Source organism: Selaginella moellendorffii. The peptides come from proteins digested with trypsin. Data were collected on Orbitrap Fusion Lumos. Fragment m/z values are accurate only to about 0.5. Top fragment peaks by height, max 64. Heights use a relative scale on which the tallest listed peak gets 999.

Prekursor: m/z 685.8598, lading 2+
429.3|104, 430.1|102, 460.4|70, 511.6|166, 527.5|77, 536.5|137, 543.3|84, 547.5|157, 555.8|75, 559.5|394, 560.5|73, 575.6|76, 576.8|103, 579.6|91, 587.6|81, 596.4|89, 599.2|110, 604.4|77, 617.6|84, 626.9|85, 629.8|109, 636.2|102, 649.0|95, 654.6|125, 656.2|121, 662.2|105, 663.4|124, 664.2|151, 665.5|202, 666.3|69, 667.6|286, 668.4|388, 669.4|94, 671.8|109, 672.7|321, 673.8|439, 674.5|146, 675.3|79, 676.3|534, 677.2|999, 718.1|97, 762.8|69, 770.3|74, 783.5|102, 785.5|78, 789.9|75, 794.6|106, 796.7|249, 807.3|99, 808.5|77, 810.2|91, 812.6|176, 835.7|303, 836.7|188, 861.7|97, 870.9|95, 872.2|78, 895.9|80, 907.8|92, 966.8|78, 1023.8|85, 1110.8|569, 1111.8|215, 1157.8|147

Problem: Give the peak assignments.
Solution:
  559.5 y5
  672.7 y6 +L
  835.7 y7 +Y
  1023.8 y9 +GM
  1110.8 y10 +S
  536.5 b5
  812.6 b7 +YL
  794.6 b7-H2O
  677.2 parent-H2O^2
  560.5 y5 isotope
  836.7 y7 isotope
  1111.8 y10 isotope

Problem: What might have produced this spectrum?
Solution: LFSGMYLGDIVR, 99%

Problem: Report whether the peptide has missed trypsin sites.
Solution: Zero.

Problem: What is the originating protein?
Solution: Phosphotransferase (SELMODRAFT_269299, D8SWF6), residues 304 to 315; number of other genes with the same peptide: 3.

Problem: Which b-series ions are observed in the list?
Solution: b5 and b7.

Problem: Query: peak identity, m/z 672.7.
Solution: The peak at m/z 672.7 is y6: the last 6 residues (LGDIVR), charge 1+.